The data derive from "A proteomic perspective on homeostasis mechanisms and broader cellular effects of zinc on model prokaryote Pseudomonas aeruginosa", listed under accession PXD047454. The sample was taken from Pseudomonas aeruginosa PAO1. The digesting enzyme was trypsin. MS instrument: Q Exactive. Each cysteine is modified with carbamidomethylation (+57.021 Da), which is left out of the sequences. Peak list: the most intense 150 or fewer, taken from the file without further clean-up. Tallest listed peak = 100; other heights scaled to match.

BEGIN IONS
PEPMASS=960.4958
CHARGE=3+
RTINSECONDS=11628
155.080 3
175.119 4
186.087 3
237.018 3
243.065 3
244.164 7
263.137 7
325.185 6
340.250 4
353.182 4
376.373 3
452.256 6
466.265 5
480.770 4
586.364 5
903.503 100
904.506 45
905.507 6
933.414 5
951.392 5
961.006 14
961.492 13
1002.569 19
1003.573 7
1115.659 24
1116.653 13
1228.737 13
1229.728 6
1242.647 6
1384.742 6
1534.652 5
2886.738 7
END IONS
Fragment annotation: 155.080 (internal PG) | 175.119 (y1) | 186.087 (internal NA) | 452.256 (y9^2+) | 586.364 (y6) | 903.503 (y9) | 904.506 (y9 M+1) | 905.507 (y9 M+2) | 951.392 (b10) | 1002.569 (y10) | 1003.573 (y10 M+1) | 1115.659 (y11) | 1116.653 (y11 M+1) | 1228.737 (y12) | 1534.652 (b16-H2O)
Leading candidate: SGSADDASFLLTNADSVIIVPGYGLAVAR 0.90
Modified residues: none
Calculated monoisotopic mass: 2878.4713 Da
Precursor mass error: -2.0 ppm
Explained intensity: 72%
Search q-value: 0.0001
Protein's organism: Pseudomonas aeruginosa
Neutral mass: 2878.466 Da
Residues whose order the peaks leave open: S1-L10, L11-V17, P21-Y23, G24-A28